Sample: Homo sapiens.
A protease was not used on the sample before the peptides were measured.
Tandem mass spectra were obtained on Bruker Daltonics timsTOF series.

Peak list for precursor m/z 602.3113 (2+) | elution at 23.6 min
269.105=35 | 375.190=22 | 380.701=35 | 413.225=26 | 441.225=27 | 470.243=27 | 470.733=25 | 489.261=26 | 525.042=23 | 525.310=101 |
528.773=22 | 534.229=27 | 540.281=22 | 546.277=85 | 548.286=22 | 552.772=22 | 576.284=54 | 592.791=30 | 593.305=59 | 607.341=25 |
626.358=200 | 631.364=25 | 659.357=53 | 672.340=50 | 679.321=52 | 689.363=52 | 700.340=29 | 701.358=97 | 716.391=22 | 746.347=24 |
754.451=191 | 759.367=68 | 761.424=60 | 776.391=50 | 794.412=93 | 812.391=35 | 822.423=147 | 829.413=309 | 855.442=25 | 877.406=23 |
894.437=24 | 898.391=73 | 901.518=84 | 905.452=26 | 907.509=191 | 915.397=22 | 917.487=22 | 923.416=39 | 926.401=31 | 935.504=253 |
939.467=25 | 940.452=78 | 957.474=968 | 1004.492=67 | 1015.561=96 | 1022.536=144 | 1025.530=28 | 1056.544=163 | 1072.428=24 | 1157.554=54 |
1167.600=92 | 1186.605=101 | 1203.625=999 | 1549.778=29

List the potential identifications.
FVQQRYLSY, probability 99%

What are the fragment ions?
957.47  y7
829.41  y6
935.50  b7
907.51  a7
1056.54  y8
822.42  b6
1022.54  b8
701.36  y5
940.45  y7-NH3
593.31  parent-H2O²⁺
576.28  int. QQRY
659.36  b5
812.39  y6-NH3
413.23  int. QQR
939.47  y7-H2O
470.73  y7-NH3²⁺
631.36  a5
917.49  b7-H2O
528.77  y8²⁺

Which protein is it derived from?
Melanoma-associated antigen F1 (MAGEF1, Q9HAY2), residues 218 to 226.